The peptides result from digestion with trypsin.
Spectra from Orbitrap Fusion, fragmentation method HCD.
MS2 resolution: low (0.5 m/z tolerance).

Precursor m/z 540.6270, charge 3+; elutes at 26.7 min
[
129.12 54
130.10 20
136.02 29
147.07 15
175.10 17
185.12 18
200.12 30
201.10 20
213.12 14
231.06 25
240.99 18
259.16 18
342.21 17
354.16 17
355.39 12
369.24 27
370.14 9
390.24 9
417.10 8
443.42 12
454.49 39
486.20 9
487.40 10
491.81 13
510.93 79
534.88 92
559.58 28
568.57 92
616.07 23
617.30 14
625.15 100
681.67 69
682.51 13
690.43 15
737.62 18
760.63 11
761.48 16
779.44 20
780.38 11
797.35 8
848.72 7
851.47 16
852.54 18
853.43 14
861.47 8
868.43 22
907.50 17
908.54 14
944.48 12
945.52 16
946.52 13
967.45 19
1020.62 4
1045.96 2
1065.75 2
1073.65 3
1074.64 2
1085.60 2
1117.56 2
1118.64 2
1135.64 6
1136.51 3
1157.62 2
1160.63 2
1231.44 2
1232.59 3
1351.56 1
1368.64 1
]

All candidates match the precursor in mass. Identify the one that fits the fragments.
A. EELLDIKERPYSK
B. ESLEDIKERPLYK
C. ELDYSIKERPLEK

A.

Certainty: 0.99
Marked peaks: 147.07 [y1], 779.44 [y6], 390.24 [y6^2+], 907.50 [y7], 454.49 [y7^2+], 1020.62 [y8], 510.93 [y8^2+], 1135.64 [y9], 568.57 [y9^2+], 625.15 [y10^2+], 417.10 [y10^3+], 681.67 [y11^2+], 259.16 [b2], 737.62 [b12^2+], 129.12 [y1-H2O], 1117.56 [y9-H2O], 616.07 [y10-H2O^2+], 240.99 [b2-H2O], 354.16 [b3-H2O], 231.06 [a2], 486.20 [b8^2+ or b12-H2O^3+], 534.88 [p-H2O^3+], 136.02 [immonium Y], 780.38 [y6 isotope], 1118.64 [y9-H2O isotope], 1136.51 [y9 isotope]